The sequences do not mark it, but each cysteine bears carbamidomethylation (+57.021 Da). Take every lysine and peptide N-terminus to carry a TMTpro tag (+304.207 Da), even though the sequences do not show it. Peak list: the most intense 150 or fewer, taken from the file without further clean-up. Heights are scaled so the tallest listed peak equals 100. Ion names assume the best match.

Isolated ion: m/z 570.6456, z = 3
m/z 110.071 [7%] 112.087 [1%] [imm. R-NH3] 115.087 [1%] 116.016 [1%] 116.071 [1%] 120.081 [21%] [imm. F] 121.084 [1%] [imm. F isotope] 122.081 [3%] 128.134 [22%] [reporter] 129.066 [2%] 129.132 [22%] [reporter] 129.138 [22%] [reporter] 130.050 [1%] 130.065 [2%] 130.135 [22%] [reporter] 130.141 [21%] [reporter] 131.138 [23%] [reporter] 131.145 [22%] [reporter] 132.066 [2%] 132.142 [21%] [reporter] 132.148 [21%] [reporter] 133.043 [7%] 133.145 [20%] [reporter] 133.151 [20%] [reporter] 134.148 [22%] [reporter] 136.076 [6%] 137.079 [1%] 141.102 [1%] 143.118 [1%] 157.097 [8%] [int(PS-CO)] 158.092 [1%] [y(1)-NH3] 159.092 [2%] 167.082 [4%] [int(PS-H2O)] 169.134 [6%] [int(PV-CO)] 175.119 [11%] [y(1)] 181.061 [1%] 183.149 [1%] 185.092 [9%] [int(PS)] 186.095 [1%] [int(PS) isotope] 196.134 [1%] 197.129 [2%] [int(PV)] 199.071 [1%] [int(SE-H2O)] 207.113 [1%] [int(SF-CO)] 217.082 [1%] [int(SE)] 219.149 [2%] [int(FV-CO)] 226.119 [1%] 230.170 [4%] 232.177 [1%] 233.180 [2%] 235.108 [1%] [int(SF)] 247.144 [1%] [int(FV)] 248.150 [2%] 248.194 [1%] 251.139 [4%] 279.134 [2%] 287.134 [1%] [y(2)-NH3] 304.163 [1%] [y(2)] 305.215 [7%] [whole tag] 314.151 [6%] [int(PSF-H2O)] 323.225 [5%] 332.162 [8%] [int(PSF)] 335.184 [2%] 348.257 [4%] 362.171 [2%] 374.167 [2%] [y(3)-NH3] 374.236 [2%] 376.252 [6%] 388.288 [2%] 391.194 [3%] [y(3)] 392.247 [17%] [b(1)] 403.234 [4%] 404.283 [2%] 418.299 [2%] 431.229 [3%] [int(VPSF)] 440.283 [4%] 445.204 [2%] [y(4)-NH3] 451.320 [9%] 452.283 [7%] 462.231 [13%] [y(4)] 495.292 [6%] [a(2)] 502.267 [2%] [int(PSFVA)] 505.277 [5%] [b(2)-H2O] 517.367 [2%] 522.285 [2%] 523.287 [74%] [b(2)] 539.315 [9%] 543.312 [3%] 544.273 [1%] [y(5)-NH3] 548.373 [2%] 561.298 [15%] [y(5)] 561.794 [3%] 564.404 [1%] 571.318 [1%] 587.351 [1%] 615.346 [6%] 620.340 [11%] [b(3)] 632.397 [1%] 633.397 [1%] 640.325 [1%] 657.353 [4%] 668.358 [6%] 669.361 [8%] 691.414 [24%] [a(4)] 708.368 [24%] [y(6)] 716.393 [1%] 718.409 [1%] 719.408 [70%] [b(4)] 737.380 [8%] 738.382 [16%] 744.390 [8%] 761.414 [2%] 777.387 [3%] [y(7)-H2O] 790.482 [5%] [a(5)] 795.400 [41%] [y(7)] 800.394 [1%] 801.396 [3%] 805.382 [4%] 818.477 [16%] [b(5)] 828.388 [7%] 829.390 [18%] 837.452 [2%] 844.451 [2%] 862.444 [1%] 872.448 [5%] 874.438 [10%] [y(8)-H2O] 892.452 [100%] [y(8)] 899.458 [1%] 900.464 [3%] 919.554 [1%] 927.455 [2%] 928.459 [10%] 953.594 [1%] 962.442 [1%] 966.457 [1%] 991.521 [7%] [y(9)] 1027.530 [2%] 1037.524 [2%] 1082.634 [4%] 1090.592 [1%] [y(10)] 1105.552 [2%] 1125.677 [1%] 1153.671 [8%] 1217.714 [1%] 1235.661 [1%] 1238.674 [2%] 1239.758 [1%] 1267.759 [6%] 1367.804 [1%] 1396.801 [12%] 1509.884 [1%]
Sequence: SMPVVPSFVASER - 99%
Modifications: only the fixed ones; Calculated monoisotopic mass: 1708.9143 Da; Mass error: +0.4 ppm; Share of listed intensity explained: 73%; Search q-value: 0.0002; Residues whose order the peaks leave open: none

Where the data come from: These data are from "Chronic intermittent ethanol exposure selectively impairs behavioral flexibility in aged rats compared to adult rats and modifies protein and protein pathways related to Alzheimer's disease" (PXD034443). Species of origin: Rattus norvegicus. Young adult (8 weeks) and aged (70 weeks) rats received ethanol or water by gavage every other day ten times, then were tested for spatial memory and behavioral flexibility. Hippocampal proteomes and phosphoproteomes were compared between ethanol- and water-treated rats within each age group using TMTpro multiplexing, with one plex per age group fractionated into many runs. Conditions of this sample: material: hippocampus; time: aged (70 weeks old at start); tmt mix: ethanol gavage and water gavage rats; fraction: 9. The digesting enzyme was trypsin. The mass spectrometer was Q Exactive HF.